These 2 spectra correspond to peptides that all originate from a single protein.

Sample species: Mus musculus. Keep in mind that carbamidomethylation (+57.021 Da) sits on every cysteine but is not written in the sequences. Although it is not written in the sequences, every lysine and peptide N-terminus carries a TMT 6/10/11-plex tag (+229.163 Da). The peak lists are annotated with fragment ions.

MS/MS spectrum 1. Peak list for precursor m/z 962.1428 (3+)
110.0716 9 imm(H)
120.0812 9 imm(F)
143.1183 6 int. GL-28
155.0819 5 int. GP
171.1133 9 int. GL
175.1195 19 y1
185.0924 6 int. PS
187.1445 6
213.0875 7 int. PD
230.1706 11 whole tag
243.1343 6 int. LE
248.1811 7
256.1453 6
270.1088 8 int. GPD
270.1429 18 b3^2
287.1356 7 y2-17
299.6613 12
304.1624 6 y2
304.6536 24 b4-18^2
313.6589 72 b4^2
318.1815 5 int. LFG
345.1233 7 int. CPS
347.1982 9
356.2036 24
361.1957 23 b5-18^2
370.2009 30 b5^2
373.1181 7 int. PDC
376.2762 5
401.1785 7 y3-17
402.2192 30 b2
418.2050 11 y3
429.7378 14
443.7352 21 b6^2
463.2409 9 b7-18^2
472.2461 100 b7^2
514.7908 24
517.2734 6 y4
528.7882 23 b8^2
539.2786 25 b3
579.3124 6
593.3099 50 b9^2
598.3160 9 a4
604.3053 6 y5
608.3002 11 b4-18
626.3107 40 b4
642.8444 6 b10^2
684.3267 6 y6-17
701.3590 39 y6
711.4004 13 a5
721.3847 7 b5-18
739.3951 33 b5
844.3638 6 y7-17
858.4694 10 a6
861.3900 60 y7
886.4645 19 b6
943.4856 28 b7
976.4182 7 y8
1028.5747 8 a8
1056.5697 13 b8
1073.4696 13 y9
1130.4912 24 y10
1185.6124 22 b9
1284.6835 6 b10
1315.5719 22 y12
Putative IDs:
1. GN[+0.9840]HSLFGLEVATLGQGPDCPSVNER (prob. 0.99)

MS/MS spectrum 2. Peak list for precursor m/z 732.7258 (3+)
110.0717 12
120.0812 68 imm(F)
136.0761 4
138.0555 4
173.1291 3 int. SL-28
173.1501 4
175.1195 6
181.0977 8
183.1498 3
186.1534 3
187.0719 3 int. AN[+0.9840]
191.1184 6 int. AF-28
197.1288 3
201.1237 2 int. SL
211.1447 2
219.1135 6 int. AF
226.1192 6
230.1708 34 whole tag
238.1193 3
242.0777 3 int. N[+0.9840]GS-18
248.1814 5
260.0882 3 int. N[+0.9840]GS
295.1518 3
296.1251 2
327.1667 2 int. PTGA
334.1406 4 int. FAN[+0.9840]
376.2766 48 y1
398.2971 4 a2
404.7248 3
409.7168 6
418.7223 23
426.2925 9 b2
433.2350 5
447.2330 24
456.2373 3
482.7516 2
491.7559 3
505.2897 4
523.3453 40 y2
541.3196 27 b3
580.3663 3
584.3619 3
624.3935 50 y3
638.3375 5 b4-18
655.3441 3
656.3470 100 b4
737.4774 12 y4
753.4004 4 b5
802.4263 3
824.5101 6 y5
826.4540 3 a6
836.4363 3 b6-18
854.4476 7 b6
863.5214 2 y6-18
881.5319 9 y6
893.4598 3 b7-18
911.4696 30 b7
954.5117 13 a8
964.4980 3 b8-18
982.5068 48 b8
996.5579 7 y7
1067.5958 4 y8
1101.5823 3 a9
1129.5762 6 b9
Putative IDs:
1. PVDDPTGAFAN[+0.9840]GSLTFK (prob. 0.99)

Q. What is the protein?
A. Glycosylated lysosomal membrane protein (Glmp, Q9JHJ3).

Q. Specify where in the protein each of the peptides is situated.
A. PVDDPTGAFANGSLTFK (175-191), GNHSLFGLEVATLGQGPDCPSVNER (227-251).

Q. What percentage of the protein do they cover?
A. Together they cover 42 out of 404 residues (10%).